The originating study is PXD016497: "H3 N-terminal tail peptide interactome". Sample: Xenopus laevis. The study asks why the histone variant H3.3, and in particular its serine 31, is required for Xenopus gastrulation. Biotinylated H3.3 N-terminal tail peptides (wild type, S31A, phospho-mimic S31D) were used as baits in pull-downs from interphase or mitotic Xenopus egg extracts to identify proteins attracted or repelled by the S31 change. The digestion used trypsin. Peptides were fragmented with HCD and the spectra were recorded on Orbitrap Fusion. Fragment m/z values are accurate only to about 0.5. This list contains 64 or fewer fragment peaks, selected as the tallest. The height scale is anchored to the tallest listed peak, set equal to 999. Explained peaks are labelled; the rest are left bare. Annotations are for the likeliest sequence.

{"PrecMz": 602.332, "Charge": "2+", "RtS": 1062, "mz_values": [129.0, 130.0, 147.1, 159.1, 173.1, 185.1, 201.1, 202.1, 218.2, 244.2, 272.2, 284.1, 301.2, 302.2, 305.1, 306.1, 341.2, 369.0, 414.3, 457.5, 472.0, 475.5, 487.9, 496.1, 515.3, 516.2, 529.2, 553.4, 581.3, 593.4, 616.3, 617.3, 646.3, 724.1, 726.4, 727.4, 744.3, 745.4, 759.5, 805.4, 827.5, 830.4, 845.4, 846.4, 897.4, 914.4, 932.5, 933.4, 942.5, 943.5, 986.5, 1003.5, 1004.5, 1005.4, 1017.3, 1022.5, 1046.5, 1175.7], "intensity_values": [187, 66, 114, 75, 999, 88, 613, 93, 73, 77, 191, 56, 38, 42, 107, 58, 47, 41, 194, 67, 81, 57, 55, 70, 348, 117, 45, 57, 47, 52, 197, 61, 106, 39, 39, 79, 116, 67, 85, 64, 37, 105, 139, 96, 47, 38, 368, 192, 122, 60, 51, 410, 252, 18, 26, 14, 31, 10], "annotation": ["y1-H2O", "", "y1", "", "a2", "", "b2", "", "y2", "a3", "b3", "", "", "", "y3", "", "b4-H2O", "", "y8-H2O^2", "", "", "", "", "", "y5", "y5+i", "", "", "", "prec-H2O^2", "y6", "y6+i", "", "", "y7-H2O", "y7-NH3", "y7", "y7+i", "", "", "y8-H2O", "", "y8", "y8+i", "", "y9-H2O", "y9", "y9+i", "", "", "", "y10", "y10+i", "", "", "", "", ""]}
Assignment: SLASTQTPLSAK (99%)
Theoretical neutral mass: 1202.6507 Da
Bonds covered: 9 of 11
Stretches of unproven order: S1-L2, P8-L9